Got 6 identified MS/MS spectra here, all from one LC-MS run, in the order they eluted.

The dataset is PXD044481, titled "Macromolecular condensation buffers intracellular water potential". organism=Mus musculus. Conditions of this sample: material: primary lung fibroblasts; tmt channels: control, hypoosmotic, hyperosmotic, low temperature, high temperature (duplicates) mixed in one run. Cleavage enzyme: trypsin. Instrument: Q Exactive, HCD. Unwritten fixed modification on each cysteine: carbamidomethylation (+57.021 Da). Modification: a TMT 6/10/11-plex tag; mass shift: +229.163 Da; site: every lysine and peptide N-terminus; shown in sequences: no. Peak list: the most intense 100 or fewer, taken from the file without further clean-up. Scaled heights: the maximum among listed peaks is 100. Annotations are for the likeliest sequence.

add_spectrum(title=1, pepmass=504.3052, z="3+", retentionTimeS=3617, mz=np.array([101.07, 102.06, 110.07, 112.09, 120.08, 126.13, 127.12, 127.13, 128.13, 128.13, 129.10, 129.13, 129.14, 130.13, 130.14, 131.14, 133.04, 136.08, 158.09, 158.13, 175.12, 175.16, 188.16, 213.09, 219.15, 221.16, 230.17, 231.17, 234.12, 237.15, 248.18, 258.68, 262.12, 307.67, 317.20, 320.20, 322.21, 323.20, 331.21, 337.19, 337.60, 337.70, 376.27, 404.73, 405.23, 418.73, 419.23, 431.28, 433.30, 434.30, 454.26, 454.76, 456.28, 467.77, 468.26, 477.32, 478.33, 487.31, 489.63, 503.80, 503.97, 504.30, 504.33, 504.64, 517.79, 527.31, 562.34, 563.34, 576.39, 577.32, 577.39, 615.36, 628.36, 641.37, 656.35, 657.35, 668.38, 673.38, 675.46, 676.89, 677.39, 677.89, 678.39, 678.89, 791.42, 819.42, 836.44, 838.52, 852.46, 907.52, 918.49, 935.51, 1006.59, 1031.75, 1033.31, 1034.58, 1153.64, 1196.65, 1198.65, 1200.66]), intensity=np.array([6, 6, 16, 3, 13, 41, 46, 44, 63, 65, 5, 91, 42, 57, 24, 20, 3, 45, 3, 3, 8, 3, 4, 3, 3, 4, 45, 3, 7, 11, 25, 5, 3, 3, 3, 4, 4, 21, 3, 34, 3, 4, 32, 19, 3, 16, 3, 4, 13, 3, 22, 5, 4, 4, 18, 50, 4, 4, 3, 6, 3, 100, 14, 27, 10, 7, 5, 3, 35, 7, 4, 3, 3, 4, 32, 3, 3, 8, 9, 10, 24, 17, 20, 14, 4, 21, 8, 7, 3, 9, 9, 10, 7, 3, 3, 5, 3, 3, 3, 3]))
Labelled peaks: 376.27 (y1), 477.32 (y2), 576.39 (y3), 675.46 (y4), 838.52 (y5), 317.20 (b1), 237.15 (b2^2+), 673.38 (b4), 337.19 (b4^2+), 836.44 (b5), 418.73 (b5^2+), 935.51 (b6), 468.26 (b6^2+), 1034.58 (b7), 517.79 (b7^2+), 456.28 (b2-NH3), 527.31 (b3-NH3), 656.35 (b4-NH3), 819.42 (b5-NH3), 918.49 (b6-NH3), 907.52 (a6), 1006.59 (a7), 504.30 (parent^3+), 102.06 (immonium E), 112.09 (immonium R-NH3), 136.08 (immonium Y), 230.17 (intact tag), 126.13 (reporter), 127.12 (reporter), 127.13 (reporter), 128.13 (reporter), 128.13 (reporter), 129.13 (reporter), 129.14 (reporter), 130.13 (reporter), 130.14 (reporter), 131.14 (reporter), 231.17 (intact tag isotope), 337.70 (b4^2+ isotope), 419.23 (b5^2+ isotope), 478.33 (y2 isotope), 504.64 (parent^3+ isotope), 577.39 (y3 isotope), 657.35 (b4-NH3 isotope)
Plausible peptides: {"SRAEYVVTK": "99%"}
Formula: C62[13C]8H117N15[15N]2O19 | Theoretical neutral mass: 1509.8921 Da | Precursor neutral mass: 1509.894 Da | Stretches of unproven order: A3-E4

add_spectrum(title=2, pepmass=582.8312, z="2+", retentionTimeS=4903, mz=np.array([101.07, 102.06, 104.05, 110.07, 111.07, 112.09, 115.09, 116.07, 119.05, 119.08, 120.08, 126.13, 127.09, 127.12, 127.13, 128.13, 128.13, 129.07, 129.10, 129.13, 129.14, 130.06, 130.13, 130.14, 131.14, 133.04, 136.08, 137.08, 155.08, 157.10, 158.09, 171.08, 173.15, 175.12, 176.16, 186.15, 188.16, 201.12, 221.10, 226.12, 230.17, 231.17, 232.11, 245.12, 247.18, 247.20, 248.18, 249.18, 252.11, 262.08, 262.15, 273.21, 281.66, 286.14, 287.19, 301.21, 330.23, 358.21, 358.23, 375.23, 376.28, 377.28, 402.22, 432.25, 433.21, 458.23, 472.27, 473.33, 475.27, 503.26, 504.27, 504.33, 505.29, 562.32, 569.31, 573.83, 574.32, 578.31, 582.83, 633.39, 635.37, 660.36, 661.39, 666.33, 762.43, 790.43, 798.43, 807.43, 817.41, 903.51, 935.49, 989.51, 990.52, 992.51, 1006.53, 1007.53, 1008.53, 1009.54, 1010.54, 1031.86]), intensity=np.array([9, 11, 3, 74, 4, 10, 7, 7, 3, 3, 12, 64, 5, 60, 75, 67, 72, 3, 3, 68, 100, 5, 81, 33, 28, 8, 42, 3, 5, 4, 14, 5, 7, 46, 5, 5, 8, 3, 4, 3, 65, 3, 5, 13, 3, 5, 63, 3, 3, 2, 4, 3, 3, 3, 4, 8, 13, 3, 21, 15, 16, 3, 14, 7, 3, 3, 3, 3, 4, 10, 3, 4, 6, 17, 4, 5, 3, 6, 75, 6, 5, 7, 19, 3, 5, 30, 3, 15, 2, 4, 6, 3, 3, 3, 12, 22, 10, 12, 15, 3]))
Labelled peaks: 175.12 (y1), 262.15 (y2), 375.23 (y3), 660.36 (y6), 807.43 (y7), 358.23 (b1), 505.29 (b2), 562.32 (b3), 661.39 (b4), 790.43 (b5), 903.51 (b6), 158.09 (y1-NH3), 245.12 (y2-NH3), 358.21 (y3-NH3), 330.23 (a1), 633.39 (a4), 762.43 (a5), 573.83 (parent-H2O^2+), 574.32 (parent-NH3^2+), 582.83 (parent^2+), 286.14 (internal GVE), 433.21 (internal FGVE), 101.07 (immonium Q), 102.06 (immonium E), 112.09 (immonium R-NH3), 120.08 (immonium F), 230.17 (intact tag), 126.13 (reporter), 127.12 (reporter), 127.13 (reporter), 128.13 (reporter), 128.13 (reporter), 129.13 (reporter), 129.14 (reporter), 130.13 (reporter), 130.14 (reporter), 131.14 (reporter), 231.17 (intact tag isotope)
Plausible peptides: {"QFGVELSR": "99%"}
Formula: C49[13C]4H86N13[15N]O15 | Theoretical neutral mass: 1163.6502 Da | Precursor neutral mass: 1163.648 Da | Stretches of unproven order: none

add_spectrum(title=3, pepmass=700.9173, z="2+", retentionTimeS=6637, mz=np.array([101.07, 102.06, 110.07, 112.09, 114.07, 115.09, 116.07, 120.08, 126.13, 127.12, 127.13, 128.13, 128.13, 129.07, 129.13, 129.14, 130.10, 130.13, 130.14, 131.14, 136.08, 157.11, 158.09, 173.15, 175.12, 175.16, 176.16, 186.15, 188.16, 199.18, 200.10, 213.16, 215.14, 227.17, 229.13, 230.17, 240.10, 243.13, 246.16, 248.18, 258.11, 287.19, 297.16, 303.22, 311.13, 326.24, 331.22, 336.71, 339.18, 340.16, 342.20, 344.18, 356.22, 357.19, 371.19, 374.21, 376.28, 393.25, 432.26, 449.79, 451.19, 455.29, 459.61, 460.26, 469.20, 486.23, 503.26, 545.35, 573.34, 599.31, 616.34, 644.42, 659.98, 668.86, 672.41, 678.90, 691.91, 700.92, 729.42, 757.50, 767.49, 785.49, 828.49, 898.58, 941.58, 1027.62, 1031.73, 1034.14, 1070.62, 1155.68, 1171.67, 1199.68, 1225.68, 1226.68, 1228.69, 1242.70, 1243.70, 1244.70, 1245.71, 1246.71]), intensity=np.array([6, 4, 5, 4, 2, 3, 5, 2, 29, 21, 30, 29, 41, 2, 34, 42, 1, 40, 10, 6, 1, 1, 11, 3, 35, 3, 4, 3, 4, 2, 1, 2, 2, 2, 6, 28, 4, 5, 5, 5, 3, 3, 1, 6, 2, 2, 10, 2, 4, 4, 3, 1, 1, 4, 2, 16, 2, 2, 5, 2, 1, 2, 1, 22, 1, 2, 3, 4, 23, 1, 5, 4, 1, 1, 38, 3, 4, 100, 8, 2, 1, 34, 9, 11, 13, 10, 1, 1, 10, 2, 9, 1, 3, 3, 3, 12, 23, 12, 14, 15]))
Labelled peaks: 175.12 (y1), 246.16 (y2), 374.21 (y3), 503.26 (y4), 616.34 (y5), 729.42 (y6), 828.49 (y7), 941.58 (y8), 1070.62 (y9), 331.22 (b1), 460.26 (b2), 573.34 (b3), 672.41 (b4), 785.49 (b5), 898.58 (b6), 1027.62 (b7), 1155.68 (b8), 157.11 (y1-H2O), 158.09 (y1-NH3), 229.13 (y2-NH3), 357.19 (y3-NH3), 486.23 (y4-NH3), 599.31 (y5-NH3), 767.49 (b5-H2O), 303.22 (a1), 432.26 (a2), 545.35 (a3), 644.42 (a4), 757.50 (a5), 691.91 (parent-H2O^2+), 700.92 (parent^2+), 199.18 (internal LL-CO), 200.10 (internal QA), 213.16 (internal LV), 215.14 (internal EL-CO), 227.17 (internal LL), 240.10 (internal EQ-H2O), 243.13 (internal EL), 258.11 (internal EQ), 326.24 (internal LVL), 342.20 (internal ELV), 356.22 (internal LLE), 371.19 (internal LEQ), 455.29 (internal ELVL), 101.07 (immonium Q), 102.06 (immonium E), 112.09 (immonium R-NH3), 230.17 (intact tag), 126.13 (reporter), 127.12 (reporter), 127.13 (reporter), 128.13 (reporter), 128.13 (reporter), 129.13 (reporter), 129.14 (reporter), 130.13 (reporter), 130.14 (reporter), 131.14 (reporter)
Plausible peptides: {"TELVLLEQAR": "99%"}
Formula: C59[13C]4H110N15[15N]O19 | Theoretical neutral mass: 1399.8238 Da | Precursor neutral mass: 1399.820 Da | Stretches of unproven order: none

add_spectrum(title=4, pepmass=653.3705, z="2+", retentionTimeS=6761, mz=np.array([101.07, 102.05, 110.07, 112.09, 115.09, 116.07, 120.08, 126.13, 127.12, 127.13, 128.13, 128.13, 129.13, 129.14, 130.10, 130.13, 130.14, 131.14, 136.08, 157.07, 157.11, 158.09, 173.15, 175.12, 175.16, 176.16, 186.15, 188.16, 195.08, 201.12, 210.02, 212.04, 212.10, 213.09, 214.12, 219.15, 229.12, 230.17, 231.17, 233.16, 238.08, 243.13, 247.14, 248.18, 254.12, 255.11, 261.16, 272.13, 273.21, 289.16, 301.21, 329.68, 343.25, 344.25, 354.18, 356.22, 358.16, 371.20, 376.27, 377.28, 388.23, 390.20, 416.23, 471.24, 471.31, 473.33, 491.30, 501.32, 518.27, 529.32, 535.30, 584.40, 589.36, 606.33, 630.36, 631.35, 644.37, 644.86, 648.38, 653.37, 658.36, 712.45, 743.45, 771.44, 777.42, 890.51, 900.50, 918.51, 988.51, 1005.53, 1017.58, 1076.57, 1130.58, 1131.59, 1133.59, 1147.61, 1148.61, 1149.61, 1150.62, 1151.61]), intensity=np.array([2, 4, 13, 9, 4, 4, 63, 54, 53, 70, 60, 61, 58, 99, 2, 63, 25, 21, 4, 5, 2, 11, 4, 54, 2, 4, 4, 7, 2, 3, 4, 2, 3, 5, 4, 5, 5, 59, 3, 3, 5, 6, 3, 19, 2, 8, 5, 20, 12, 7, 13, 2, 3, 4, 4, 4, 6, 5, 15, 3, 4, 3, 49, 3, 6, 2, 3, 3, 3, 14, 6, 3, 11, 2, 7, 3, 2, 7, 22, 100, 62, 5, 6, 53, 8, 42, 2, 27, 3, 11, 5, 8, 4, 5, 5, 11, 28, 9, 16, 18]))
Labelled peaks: 175.12 (y1), 289.16 (y2), 388.23 (y3), 535.30 (y4), 648.38 (y5), 777.42 (y6), 890.51 (y7), 1005.53 (y8), 301.21 (b1), 416.23 (b2), 529.32 (b3), 658.36 (b4), 771.44 (b5), 918.51 (b6), 1017.58 (b7), 157.11 (y1-H2O), 158.09 (y1-NH3), 272.13 (y2-NH3), 371.20 (y3-NH3), 518.27 (y4-NH3), 631.35 (y5-NH3), 988.51 (y8-NH3), 900.50 (b6-H2O), 273.21 (a1), 501.32 (a3), 630.36 (a4), 743.45 (a5), 644.37 (parent-H2O^2+), 644.86 (parent-NH3^2+), 653.37 (parent^2+), 201.12 (internal DI-CO), 214.12 (internal VN), 219.15 (internal FV-CO), 229.12 (internal DI), 233.16 (internal LF-CO), 243.13 (internal IE), 247.14 (internal FV), 261.16 (internal LF), 356.22 (internal IEL), 358.16 (internal DIE), 390.20 (internal ELF), 471.24 (internal DIEL), 102.05 (immonium E), 112.09 (immonium R-NH3), 120.08 (immonium F), 230.17 (intact tag), 126.13 (reporter), 127.12 (reporter), 127.13 (reporter), 128.13 (reporter), 128.13 (reporter), 129.13 (reporter), 129.14 (reporter), 130.13 (reporter), 130.14 (reporter), 131.14 (reporter), 231.17 (intact tag isotope)
Plausible peptides: {"ADIELFVNR": "99%"}
Formula: C56[13C]4H97N14[15N]O17 | Theoretical neutral mass: 1304.7291 Da | Precursor neutral mass: 1304.726 Da | Stretches of unproven order: none

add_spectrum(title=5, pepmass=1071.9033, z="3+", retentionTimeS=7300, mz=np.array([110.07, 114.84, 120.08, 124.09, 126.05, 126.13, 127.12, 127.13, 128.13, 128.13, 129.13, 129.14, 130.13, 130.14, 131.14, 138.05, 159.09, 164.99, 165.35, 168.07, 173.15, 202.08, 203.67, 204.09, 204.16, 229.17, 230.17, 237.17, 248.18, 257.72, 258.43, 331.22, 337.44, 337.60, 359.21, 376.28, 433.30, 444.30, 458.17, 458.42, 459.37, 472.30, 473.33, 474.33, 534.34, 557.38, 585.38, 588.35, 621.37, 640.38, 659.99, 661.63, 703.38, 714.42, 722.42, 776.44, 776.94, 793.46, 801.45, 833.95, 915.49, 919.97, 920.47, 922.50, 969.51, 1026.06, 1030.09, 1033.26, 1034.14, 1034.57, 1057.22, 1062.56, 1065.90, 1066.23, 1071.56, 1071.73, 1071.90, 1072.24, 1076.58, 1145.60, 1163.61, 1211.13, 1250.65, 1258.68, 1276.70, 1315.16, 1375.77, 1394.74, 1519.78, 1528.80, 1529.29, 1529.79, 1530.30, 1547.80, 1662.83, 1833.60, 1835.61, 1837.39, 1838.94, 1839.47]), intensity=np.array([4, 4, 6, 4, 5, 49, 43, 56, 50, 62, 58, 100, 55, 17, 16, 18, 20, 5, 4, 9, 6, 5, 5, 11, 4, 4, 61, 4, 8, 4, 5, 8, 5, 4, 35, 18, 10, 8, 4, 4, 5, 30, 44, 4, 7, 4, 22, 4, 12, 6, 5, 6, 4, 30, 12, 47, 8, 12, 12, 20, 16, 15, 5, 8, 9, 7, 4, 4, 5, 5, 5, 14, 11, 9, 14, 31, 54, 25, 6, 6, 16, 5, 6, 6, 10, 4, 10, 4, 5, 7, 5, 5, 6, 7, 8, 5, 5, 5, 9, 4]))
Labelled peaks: 376.28 (y1), 433.30 (y2), 534.34 (y3), 621.37 (y4), 722.42 (y5), 793.46 (y6), 922.50 (y7), 640.38 (y8^2+), 776.44 (y11^2+), 833.95 (y12^2+), 1838.94 (y14), 919.97 (y14^2+), 969.51 (y15^2+), 1026.06 (y16^2+), 1076.58 (y17^2+), 1250.65 (y20^2+), 1315.16 (y21^2+), 359.21 (b1), 472.30 (b2), 585.38 (b3), 714.42 (b4), 801.45 (b5), 915.49 (b6), 1062.56 (b7), 1163.61 (b8), 1276.70 (b9), 1375.77 (b10), 1547.80 (b12), 1662.83 (b13), 1211.13 (b18^2+), 1145.60 (b8-H2O), 1258.68 (b9-H2O), 331.22 (a1), 444.30 (a2), 557.38 (a3), 1034.57 (a7), 1065.90 (parent-H2O^3+), 1071.90 (parent^3+), 202.08 (internal SN), 120.08 (immonium F), 230.17 (intact tag), 126.13 (reporter), 127.12 (reporter), 127.13 (reporter), 128.13 (reporter), 128.13 (reporter), 129.13 (reporter), 129.14 (reporter), 130.13 (reporter), 130.14 (reporter), 131.14 (reporter), 776.94 (y11^2+ isotope), 920.47 (y14^2+ isotope), 1066.23 (parent-H2O^3+ isotope), 1072.24 (parent^3+ isotope)
Plausible peptides: {"ELLESNFTLVGDDGTNKEATSTGK": "99%"}
Formula: C130[13C]12H232N31[15N]3O49 | Theoretical neutral mass: 3212.7021 Da | Precursor neutral mass: 3212.688 Da | Stretches of unproven order: G11-D12, G14-N16

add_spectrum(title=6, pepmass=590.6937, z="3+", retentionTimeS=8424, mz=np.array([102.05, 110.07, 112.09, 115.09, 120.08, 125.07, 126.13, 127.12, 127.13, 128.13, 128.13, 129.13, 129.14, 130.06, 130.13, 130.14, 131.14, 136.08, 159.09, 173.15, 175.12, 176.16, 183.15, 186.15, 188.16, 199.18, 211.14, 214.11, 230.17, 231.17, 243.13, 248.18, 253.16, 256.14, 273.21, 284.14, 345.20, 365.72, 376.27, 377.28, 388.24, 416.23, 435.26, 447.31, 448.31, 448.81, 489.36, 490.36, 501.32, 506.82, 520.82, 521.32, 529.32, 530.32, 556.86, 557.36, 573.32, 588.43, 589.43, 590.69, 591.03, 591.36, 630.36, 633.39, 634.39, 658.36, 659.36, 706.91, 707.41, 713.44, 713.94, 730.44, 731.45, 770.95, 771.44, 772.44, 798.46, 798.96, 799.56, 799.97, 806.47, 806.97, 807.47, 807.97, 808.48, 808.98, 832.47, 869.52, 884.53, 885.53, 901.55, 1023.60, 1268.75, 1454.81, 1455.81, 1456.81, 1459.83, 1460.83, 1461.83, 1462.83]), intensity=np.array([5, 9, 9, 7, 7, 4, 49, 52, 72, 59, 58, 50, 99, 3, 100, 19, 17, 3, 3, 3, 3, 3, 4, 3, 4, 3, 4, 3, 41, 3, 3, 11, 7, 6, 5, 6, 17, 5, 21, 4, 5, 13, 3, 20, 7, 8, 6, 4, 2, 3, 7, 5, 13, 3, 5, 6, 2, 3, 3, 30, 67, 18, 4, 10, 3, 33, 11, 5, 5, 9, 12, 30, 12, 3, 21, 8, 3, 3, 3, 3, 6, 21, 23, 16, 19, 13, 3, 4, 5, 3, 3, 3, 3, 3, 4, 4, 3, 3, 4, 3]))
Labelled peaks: 376.27 (y1), 447.31 (y2), 633.39 (y3), 730.44 (y4), 365.72 (y4^2+), 556.86 (y7^2+), 713.44 (y10^2+), 345.20 (b1), 416.23 (b2), 529.32 (b3), 658.36 (b4), 771.44 (b5), 884.53 (b6), 520.82 (b7^2+), 869.52 (y5-NH3), 435.26 (y5-NH3^2+), 1023.60 (b7-NH3), 388.24 (a2), 501.32 (a3), 630.36 (a4), 590.69 (parent^3+), 243.13 (internal LE), 256.14 (internal PW-CO), 284.14 (internal PW), 102.05 (immonium E), 112.09 (immonium R-NH3), 159.09 (immonium W), 230.17 (intact tag), 126.13 (reporter), 127.12 (reporter), 127.13 (reporter), 128.13 (reporter), 128.13 (reporter), 129.13 (reporter), 129.14 (reporter), 130.13 (reporter), 130.14 (reporter), 131.14 (reporter), 231.17 (intact tag isotope), 377.28 (y1 isotope), 448.31 (y2 isotope), 521.32 (b7^2+ isotope), 530.32 (b3 isotope), 557.36 (y7^2+ isotope), 634.39 (y3 isotope), 659.36 (b4 isotope), 713.94 (y10^2+ isotope), 731.45 (y4 isotope), 772.44 (b5 isotope), 885.53 (b6 isotope)
Plausible peptides: {"DALELLRPWAK": "99%"}
Formula: C77[13C]8H138N18[15N]2O20 | Theoretical neutral mass: 1769.0605 Da | Precursor neutral mass: 1769.059 Da | Stretches of unproven order: none